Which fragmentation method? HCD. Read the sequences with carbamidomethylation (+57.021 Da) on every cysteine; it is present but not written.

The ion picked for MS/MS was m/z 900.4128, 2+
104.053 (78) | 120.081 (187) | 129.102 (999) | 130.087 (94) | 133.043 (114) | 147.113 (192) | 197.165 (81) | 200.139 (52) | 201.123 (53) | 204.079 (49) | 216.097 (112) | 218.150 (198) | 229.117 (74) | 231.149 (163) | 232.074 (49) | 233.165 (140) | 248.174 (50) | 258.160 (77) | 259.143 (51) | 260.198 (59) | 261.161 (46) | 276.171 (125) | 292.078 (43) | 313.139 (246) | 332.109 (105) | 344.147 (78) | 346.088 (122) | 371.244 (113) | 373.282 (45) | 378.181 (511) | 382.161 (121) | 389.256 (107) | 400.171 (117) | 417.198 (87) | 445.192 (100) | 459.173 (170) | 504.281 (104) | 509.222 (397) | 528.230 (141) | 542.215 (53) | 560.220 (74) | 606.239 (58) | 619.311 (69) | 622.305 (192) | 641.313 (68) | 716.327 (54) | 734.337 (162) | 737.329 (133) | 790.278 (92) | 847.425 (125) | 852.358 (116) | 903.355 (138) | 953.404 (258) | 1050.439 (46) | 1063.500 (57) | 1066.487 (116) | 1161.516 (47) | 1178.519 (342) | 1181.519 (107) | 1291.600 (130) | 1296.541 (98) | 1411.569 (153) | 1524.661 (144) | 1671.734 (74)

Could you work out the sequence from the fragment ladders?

The precursor is at m/z 900.4128, its charge is 2+, and its neutral mass is 1798.811 Da.

y ions in order from the C-terminus, measured from water plus a proton (19.018):
y1 147.113: +128.095 = K
y2 218.150: +71.037 = A
y3 378.181: +160.031 = C(+57.02)
y4 509.222: +131.041 = M
y5 622.305: +113.083 = L/I
y6 737.329: +115.024 = D
y7 852.358: +115.029 = D
y8 953.404: +101.046 = T
y9 1066.487: +113.083 = L/I
y10 1181.519: +115.032 = D
y11 1296.541: +115.022 = D
y12 1411.569: +115.028 = D
y13 1524.661: +113.092 = L/I
y14 1671.734: +147.073 = F
MH+ minus the last y ion: 128.08 = K

b ions in order from the N-terminus, measured from a proton (1.007):
b2 276.171: +275.164 = a gap that fits F + K (order open)
b3 389.256: +113.085 = L/I
b4 504.281: +115.025 = D
b5 619.311: +115.030 = D
b6 734.337: +115.026 = D
b7 847.425: +113.088 = L/I
b9 1063.500: +216.075 = a gap that fits D + T, or E + S (order open)
b10 1178.519: +115.019 = D
b11 1291.600: +113.081 = L/I

The spectrum is assigned to KFLDDDITDDIMCAK, calculated mass 1798.812 Da. Telling L from I takes more than these masses.

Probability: 99%
Interpreted peaks: 104.053 (immonium M) | 120.081 (immonium F) | 129.102 (y_1-H2O) | 130.087 (y_1-NH3) | 133.043 (immonium C(cam)) | 147.113 (y_1) | 200.139 (y_2-H2O) | 201.123 (y_2-NH3) | 204.079 (internal CA-CO) | 218.150 (y_2) | 229.117 (internal LD) | 232.074 (internal CA) | 233.165 (internal FL-CO) | 248.174 (a_2) | 258.160 (b_2-H2O) | 259.143 (b_2-NH3) | 261.161 (internal FL) | 276.171 (b_2) | 292.078 (internal MC) | 332.109 (internal TDD) | 344.147 (internal LDD) | 346.088 (internal DDD) | 371.244 (b_3-H2O) | 378.181 (y_3) | 389.256 (b_3) | 445.192 (internal DDIT) | 459.173 (internal LDDD) | 504.281 (b_4) | 509.222 (y_4) | 619.311 (b_5) | 622.305 (y_5) | 716.327 (b_6-H2O) | 734.337 (b_6) | 737.329 (y_6) | 847.425 (b_7) | 852.358 (y_7) | 953.404 (y_8) | 1063.500 (b_9) | 1066.487 (y_9) | 1178.519 (b_10) | 1181.519 (y_10) | 1291.600 (b_11) | 1296.541 (y_11) | 1411.569 (y_12) | 1524.661 (y_13) | 1671.734 (y_14)